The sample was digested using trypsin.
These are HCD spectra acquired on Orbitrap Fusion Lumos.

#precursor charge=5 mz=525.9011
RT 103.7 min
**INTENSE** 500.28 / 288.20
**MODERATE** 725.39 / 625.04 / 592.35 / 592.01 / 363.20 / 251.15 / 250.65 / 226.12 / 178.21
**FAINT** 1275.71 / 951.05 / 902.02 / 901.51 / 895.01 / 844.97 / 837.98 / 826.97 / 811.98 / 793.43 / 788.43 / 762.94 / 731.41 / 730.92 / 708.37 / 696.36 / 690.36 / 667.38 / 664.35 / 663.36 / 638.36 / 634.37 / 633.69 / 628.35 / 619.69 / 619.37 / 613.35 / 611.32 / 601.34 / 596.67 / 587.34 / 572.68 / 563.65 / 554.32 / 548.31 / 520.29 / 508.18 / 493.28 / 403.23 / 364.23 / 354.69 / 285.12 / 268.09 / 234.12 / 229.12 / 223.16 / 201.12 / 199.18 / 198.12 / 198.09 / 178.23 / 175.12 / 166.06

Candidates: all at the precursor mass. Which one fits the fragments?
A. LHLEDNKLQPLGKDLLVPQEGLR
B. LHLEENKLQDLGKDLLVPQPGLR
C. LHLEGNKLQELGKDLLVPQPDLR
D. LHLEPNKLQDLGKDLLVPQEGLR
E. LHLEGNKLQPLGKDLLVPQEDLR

C; LHLEGNKLQELGKDLLVPQPDLR. Tally of matched b and y ions: 6 for A, 6 for B, 22 for C, 6 for D and 7 for E.

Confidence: 0.99
Fragment matches:
175.12 → y1
198.12 → internal PQ-CO
201.12 → internal DL-CO
223.16 → a2
226.12 → internal PQ
229.12 → internal DL
250.65 → y4^2
251.15 → b2
288.20 → y2
354.69 → y6-NH3^2
363.20 → y6^2
364.23 → b3
403.23 → y3
493.28 → b4
500.28 → y4
563.65 → b15^3
601.34 → b16^3
611.32 → y5-NH3
628.35 → y5
634.37 → b17^3
638.36 → b11^2
664.35 → b6
667.38 → y12-NH3^2
708.37 → y6-NH3
725.39 → y6
730.92 → b13^2
731.41 → b13^2 13C
788.43 → b14^2
844.97 → b15^2
901.51 → b16^2
902.02 → b16^2 13C
951.05 → b17^2
1275.71 → b11